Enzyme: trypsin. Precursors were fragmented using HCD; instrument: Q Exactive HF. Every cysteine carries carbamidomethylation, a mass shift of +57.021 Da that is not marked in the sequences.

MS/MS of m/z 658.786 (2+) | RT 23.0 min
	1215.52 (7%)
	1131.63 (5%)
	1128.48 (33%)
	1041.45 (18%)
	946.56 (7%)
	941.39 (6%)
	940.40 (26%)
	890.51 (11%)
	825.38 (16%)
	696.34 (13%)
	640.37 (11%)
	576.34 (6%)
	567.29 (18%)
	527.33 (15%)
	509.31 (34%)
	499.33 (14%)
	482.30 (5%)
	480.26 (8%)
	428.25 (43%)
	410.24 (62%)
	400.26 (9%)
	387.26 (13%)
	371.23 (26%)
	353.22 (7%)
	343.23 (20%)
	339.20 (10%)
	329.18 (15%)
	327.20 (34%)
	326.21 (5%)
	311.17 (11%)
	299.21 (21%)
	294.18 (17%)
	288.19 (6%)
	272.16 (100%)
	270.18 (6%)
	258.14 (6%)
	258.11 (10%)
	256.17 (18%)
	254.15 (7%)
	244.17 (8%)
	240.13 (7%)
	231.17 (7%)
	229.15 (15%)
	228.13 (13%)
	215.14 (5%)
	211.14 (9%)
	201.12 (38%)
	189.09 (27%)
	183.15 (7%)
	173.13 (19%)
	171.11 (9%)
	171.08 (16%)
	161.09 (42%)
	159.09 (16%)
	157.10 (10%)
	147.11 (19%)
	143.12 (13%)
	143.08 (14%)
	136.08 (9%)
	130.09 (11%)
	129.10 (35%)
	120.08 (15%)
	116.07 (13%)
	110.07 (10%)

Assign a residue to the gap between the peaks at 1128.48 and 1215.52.
A gap of 87.04 fits serine (S), residue mass 87.03.

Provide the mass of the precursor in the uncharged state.
The calculation (m/z − 1.00728) × 2 returns 1315.557 Da.

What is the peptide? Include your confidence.
TSSTDEESWFK, 99%

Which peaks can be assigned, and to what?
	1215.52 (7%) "y10"
	1131.63 (5%) "?"
	1128.48 (33%) "y9"
	1041.45 (18%) "y8"
	946.56 (7%) "?"
	941.39 (6%) "?"
	940.40 (26%) "y7"
	890.51 (11%) "?"
	825.38 (16%) "y6"
	696.34 (13%) "y5"
	640.37 (11%) "?"
	576.34 (6%) "?"
	567.29 (18%) "y4"
	527.33 (15%) "?"
	509.31 (34%) "?"
	499.33 (14%) "?"
	482.30 (5%) "?"
	480.26 (8%) "y3"
	428.25 (43%) "?"
	410.24 (62%) "?"
	400.26 (9%) "?"
	387.26 (13%) "?"
	371.23 (26%) "?"
	353.22 (7%) "?"
	343.23 (20%) "?"
	339.20 (10%) "?"
	329.18 (15%) "?"
	327.20 (34%) "?"
	326.21 (5%) "?"
	311.17 (11%) "?"
	299.21 (21%) "?"
	294.18 (17%) "y2"
	288.19 (6%) "?"
	272.16 (100%) "?"
	270.18 (6%) "?"
	258.14 (6%) "?"
	258.11 (10%) "b3-H2O"
	256.17 (18%) "?"
	254.15 (7%) "?"
	244.17 (8%) "?"
	240.13 (7%) "?"
	231.17 (7%) "?"
	229.15 (15%) "?"
	228.13 (13%) "?"
	215.14 (5%) "?"
	211.14 (9%) "?"
	201.12 (38%) "?"
	189.09 (27%) "b2"
	183.15 (7%) "?"
	173.13 (19%) "?"
	171.11 (9%) "?"
	171.08 (16%) "b2-H2O"
	161.09 (42%) "a2"
	159.09 (16%) "imm. W"
	157.10 (10%) "?"
	147.11 (19%) "y1"
	143.12 (13%) "?"
	143.08 (14%) "?"
	136.08 (9%) "?"
	130.09 (11%) "y1-NH3"
	129.10 (35%) "y1-H2O"
	120.08 (15%) "imm. F"
	116.07 (13%) "?"
	110.07 (10%) "?"

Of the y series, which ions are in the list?
y1, y2, y3, y4, y5, y6, y7, y8, y9 and y10.